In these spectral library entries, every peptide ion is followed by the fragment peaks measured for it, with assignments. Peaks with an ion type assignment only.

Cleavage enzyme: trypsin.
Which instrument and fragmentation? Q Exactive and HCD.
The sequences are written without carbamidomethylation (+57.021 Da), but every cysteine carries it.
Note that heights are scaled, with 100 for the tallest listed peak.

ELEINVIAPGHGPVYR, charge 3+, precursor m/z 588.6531
<peaks>
peak(136.075, 11) "immonium Y"
peak(141.102, 6) "int AP-CO"
peak(169.097, 7) "int AP"
peak(169.133, 11) "int PV-CO"
peak(175.119, 11) "y1"
peak(185.165, 7) "int VI-CO"
peak(186.123, 36) "int NV-CO"
peak(195.087, 5) "int GH"
peak(197.128, 56) "int PV"
peak(213.159, 6) "int VI"
peak(214.118, 34) "int NV"
peak(215.139, 88) "a2"
peak(225.123, 39) "b2-H2O"
peak(228.134, 23) "int IN"
peak(243.133, 30) "b2"
peak(282.180, 5) "int IAP"
peak(292.140, 7) "int PGH"
peak(327.202, 33) "int INV"
peak(339.165, 17) "int EIN-H2O"
peak(354.165, 22) "b3-H2O"
peak(357.176, 16) "int EIN"
peak(364.695, 27) "y6++"
peak(372.176, 13) "b3"
peak(393.206, 11) "y7++"
peak(398.239, 6) "int NVIA"
peak(441.732, 100) "y8++"
peak(456.244, 8) "int EINV"
peak(467.249, 5) "b4-H2O"
peak(477.250, 41) "y9++"
peak(533.792, 13) "y10++"
peak(534.301, 17) "y4"
peak(583.330, 5) "y11++"
peak(591.324, 38) "y5"
peak(640.348, 6) "y12++"
peak(680.359, 7) "b6-H2O"
peak(728.383, 10) "y6"
peak(785.404, 16) "y7"
peak(882.456, 99) "y8"
peak(953.493, 52) "y9"
peak(1066.578, 30) "y10"
</peaks>
Confidence: very strong

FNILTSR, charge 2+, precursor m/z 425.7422
<peaks>
peak(86.097, 45) "immonium L/I"
peak(120.081, 100) "immonium F"
peak(158.092, 2) "y1-NH3"
peak(175.119, 9) "y1"
peak(187.144, 1) "int LT-CO"
peak(199.180, 2) "int IL-CO"
peak(200.139, 3) "int NI-CO"
peak(215.139, 3) "int LT"
peak(227.175, 2) "int IL"
peak(228.134, 5) "int NI"
peak(234.123, 5) "a2"
peak(245.091, 10) "b2-NH3"
peak(245.124, 3) "y2-NH3"
peak(262.118, 30) "b2"
peak(262.149, 3) "y2"
peak(341.218, 2) "int NIL"
peak(346.171, 2) "y3-NH3"
peak(363.198, 22) "y3"
peak(375.202, 2) "b3"
peak(458.270, 2) "y4-H2O"
peak(476.282, 26) "y4"
peak(589.367, 20) "y5"
peak(686.381, 1) "y6-NH3"
peak(703.408, 6) "y6"
</peaks>
Confidence: very strong

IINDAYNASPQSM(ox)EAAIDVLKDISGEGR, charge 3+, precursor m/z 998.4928
<peaks>
peak(226.119, 23) "int PQ"
peak(227.176, 43) "b2"
peak(228.134, 12) "int IN"
peak(230.077, 40) "int ND"
peak(232.141, 34) "y2"
peak(273.119, 9) "int NAS"
peak(278.113, 11) "int YN"
peak(300.156, 9) "int AID"
peak(301.114, 76) "int NDA"
peak(313.151, 15) "int SPQ"
peak(341.219, 16) "b3"
peak(343.161, 25) "int IND"
peak(349.150, 11) "int AYN"
peak(414.199, 47) "int INDA"
peak(418.205, 15) "y4"
peak(456.246, 29) "b4"
peak(464.179, 23) "int NDAY"
peak(499.288, 11) "a5"
peak(505.237, 36) "y5"
peak(527.283, 20) "b5"
peak(589.229, 12) "int PQSM(ox)E"
peak(618.322, 53) "y6"
peak(733.348, 47) "y7"
peak(861.444, 39) "y8"
peak(871.947, 9) "y17-CH4SO++"
peak(875.427, 14) "b8"
peak(903.949, 12) "y17++"
peak(974.529, 34) "y9"
peak(984.507, 46) "y19-CH4SO++"
peak(1016.506, 100) "y19++"
peak(1028.023, 26) "y20-CH4SO++"
peak(1060.022, 51) "y20++"
peak(1063.542, 11) "y21-CH4SO++"
peak(1073.597, 36) "y10"
peak(1095.540, 28) "y21++"
peak(1120.565, 16) "y22-CH4SO++"
peak(1152.562, 31) "y22++"
peak(1188.624, 52) "y11"
peak(1202.095, 11) "y23-CH4SO++"
peak(1234.094, 29) "y23++"
peak(1269.614, 9) "y24++"
peak(1301.709, 33) "y12"
peak(1372.746, 33) "y13"
peak(1384.150, 12) "y26++"
peak(1443.785, 23) "y14"
peak(1572.825, 16) "y15"
peak(1742.894, 9) "y17-CH4SO"
peak(1743.900, 10) "y17-CH4SO 13C"
peak(1806.896, 9) "y17"
</peaks>
Confidence: very strong